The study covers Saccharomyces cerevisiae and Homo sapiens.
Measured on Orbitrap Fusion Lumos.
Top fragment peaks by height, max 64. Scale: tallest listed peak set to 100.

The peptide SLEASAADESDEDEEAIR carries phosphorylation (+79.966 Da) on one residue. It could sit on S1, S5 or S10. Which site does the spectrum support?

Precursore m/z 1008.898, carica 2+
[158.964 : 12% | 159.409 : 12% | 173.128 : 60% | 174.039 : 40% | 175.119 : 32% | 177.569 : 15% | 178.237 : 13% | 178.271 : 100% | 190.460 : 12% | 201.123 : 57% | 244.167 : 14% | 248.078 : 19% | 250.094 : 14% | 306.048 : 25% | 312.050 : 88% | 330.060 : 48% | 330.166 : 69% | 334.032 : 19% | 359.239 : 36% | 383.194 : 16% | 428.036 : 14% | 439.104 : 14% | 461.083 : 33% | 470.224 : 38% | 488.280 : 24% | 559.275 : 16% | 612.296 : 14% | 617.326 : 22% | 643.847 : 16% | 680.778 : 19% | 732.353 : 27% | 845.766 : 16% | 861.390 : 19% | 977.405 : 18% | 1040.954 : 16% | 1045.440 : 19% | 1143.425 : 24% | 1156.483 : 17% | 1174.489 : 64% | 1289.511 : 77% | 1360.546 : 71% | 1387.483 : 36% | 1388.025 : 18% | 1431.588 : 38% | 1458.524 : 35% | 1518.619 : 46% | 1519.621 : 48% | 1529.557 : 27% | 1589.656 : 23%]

Take y9 at 1143.425, y11 at 1387.483 and y12 at 1458.524: this evidence fits S10 and not S5. b2 at 201.123, b3 at 330.166 and y11 at 1387.483 will fit S10 but will not fit S1. It sits on S10: SLEASAADES(ph)DEDEEAIR.

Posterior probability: 0.99
Matched peaks:
ion	m/z
a2	173.128
y1	175.119
b2	201.123
b3	330.166
y3	359.239
b4-18	383.194
b5-18	470.224
y4	488.280
b6	559.275
b7-18	612.296
y5	617.326
y12-98(2+)	680.778
y6	732.353
y7	861.390
y9-98	1045.440
y9	1143.425
y10-98	1174.489
y11-98	1289.511
y12-98	1360.546
y11	1387.483
y12	1458.524
y14-98	1518.619
y14-98+i	1519.621
y15-98	1589.656